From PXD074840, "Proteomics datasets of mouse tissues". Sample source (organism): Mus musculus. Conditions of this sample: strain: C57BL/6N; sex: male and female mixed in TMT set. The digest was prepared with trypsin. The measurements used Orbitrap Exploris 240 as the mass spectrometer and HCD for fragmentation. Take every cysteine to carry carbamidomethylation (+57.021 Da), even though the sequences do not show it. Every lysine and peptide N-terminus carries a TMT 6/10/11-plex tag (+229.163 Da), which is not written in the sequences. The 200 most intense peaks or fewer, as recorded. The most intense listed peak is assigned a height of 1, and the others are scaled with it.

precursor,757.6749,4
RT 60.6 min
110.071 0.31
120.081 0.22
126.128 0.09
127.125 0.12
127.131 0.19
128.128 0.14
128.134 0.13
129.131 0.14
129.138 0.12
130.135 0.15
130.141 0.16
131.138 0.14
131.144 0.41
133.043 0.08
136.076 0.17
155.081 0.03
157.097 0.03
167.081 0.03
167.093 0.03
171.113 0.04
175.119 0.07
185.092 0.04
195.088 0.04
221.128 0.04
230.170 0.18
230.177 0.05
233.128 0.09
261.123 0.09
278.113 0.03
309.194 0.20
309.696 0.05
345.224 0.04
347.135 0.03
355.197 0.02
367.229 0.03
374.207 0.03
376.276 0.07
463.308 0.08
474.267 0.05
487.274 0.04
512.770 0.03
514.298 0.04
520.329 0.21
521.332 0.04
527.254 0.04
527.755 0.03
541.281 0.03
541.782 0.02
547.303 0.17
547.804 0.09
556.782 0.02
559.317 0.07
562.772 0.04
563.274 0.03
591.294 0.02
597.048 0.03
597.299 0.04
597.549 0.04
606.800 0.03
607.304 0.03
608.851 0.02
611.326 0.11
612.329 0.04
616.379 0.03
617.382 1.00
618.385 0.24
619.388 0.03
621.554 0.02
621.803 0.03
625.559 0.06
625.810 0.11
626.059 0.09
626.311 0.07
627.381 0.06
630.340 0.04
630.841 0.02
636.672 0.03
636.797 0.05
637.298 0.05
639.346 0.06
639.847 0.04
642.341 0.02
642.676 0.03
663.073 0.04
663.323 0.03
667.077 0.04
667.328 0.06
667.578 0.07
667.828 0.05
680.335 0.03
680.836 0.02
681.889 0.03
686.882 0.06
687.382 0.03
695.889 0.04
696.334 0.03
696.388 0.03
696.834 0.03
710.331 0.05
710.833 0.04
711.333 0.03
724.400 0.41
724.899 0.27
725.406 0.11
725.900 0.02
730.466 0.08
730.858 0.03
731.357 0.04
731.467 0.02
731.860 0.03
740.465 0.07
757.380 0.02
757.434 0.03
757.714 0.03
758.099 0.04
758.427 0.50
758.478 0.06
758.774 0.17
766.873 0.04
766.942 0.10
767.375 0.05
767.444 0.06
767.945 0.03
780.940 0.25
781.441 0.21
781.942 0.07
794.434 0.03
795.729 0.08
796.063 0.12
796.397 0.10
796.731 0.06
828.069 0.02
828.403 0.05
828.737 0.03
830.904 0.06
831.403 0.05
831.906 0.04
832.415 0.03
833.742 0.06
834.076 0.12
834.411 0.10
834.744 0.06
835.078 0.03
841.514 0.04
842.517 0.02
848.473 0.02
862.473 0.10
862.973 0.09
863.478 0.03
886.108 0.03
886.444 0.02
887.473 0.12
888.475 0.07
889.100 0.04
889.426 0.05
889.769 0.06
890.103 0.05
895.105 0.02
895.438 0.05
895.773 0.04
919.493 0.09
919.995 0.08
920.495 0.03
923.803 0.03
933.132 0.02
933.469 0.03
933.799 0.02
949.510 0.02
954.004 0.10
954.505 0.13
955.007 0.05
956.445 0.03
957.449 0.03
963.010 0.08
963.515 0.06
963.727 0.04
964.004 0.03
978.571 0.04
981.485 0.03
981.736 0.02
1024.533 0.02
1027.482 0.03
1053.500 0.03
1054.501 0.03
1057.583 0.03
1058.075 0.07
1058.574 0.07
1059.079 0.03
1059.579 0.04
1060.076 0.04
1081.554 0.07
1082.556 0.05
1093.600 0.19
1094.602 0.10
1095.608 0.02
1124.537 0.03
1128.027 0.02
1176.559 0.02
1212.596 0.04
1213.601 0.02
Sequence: HFILTHDPSLGIYNSPYIIPGSK
Posterior probability: 0.99
Mods: only the fixed ones | Formula: C137[13C]8H221N31[15N]2O37 | Mass error: +2.3 ppm | Explained intensity: 58% | Bond coverage: 19 of 22 | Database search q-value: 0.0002 | Source protein: D-amino-acid oxidase (Dao, P18894) | Neutral mass: 3026.670 Da | Order not shown by the fragments: P8-S9, P16-I18
Interpreted peaks:
immonium H: 110.071
immonium F: 120.081
reporter: 126.128
reporter: 127.125
reporter: 127.131
reporter: 128.128
reporter: 128.134
reporter: 129.131
reporter: 129.138
reporter: 130.135
reporter: 130.141
reporter: 131.138
reporter: 131.144
immonium Y: 136.076
int PG: 155.081
int PS-CO: 157.097
int PS-H2O: 167.081
int LG: 171.113
int PS: 185.092
whole tag: 230.170
int PY-CO: 233.128
int PY: 261.123
int YN: 278.113
y4(2+): 309.194
y4(2+)+i: 309.696
int PSLG: 355.197
b1: 367.229
int PYI: 374.207
y1: 376.276
y2: 463.308
b2: 514.298
y3: 520.329
y3+i: 521.332
b7(2+): 547.303
b7(2+)+i: 547.804
y4: 617.382
y4+i: 618.385
y4+2i: 619.388
b3: 627.381
b9-H2O(2+): 630.340
b9-H2O(2+)+i: 630.841
b9(2+): 639.346
b9(2+)+i: 639.847
b15(3+): 642.341
b15(3+)+i: 642.676
b10-H2O(2+): 686.882
b10-H2O(2+)+i: 687.382
b10(2+): 695.889
b10(2+)+i: 696.388
b11(2+): 724.400
b11(2+)+i: 724.899
b11(2+)+2i: 725.406
y5: 730.466
y5+i: 731.467
b4: 740.465
b12(2+): 780.940
b12(2+)+i: 781.441
b12(2+)+2i: 781.942
b5: 841.514
b5+i: 842.517
b13(2+): 862.473
b13(2+)+i: 862.973
b13(2+)+2i: 863.478
b14(2+): 919.493
b14(2+)+i: 919.995
b14(2+)+2i: 920.495
b15-H2O(2+): 954.004
b15-NH3(2+): 954.505
b15-NH3(2+)+i: 955.007
b15(2+): 963.010
b15(2+)+i: 963.515
b6: 978.571
b7: 1093.600
b7+i: 1094.602
b7+2i: 1095.608